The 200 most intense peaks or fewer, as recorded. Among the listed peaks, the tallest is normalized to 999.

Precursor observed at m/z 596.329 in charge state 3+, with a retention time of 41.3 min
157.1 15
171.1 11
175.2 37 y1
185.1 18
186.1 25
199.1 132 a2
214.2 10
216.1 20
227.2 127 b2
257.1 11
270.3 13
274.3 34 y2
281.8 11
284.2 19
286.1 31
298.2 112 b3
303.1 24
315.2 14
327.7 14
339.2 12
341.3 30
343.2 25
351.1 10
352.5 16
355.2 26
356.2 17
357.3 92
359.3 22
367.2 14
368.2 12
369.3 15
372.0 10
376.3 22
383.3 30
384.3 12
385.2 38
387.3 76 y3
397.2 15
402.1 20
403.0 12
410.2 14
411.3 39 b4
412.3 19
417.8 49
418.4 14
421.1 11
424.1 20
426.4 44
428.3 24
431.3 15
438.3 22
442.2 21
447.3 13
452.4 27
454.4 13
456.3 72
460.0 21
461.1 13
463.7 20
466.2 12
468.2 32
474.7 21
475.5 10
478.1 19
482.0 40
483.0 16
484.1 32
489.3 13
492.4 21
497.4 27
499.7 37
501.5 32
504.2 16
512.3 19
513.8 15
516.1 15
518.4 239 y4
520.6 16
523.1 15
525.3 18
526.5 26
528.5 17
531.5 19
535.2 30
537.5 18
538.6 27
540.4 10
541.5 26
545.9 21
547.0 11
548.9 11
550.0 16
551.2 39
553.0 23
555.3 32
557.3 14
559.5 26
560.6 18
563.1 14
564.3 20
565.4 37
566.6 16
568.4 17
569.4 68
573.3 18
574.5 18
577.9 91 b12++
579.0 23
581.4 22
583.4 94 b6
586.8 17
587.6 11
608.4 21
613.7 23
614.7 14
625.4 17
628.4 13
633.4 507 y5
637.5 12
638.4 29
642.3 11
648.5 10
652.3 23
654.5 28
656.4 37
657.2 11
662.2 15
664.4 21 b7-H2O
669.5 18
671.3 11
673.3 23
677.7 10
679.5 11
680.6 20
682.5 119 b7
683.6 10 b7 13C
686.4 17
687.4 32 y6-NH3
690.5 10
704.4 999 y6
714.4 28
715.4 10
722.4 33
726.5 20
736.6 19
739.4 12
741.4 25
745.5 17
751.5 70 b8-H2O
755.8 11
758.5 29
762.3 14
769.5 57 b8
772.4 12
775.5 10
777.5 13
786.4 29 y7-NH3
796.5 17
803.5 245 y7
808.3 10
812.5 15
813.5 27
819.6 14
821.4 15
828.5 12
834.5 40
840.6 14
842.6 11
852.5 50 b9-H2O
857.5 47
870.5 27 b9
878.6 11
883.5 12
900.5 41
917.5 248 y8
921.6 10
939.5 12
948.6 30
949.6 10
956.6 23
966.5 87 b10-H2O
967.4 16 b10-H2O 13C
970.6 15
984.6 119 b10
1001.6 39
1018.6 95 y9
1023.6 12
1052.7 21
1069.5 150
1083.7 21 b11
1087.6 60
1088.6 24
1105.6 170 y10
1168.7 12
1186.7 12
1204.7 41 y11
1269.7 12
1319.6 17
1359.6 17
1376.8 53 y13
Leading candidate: ILALGDVSTNVADMLVR (prob. 99%)
Elemental formula: C77H135N21O25S; Calculated mass: 1785.9659 Da; Matched intensity: 53%; Backbone bonds with an ion: 14 of 16; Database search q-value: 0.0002; Neutral mass: 1785.965 Da; Stretches of unproven order: G5-D6

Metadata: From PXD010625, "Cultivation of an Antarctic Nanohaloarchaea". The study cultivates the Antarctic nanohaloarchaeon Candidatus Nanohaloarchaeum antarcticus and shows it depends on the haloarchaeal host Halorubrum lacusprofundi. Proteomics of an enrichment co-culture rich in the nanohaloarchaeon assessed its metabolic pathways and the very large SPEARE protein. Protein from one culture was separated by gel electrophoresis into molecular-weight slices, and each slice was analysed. Experimental condition: run type: fraction series; organism: Candidatus Nanohaloarchaeum antarcticus with Halorubrum lacusprofundi (enrichment co-culture); material: cells (whole cell protein extract); extract: SDS-PAGE gel slice, in-gel trypsin digest; fraction: gel slice below 52 kDa. Digestion of the proteins employed trypsin. Instrument | Orbitrap Fusion Lumos. The fragment scans are low resolution (about ±0.5 m/z).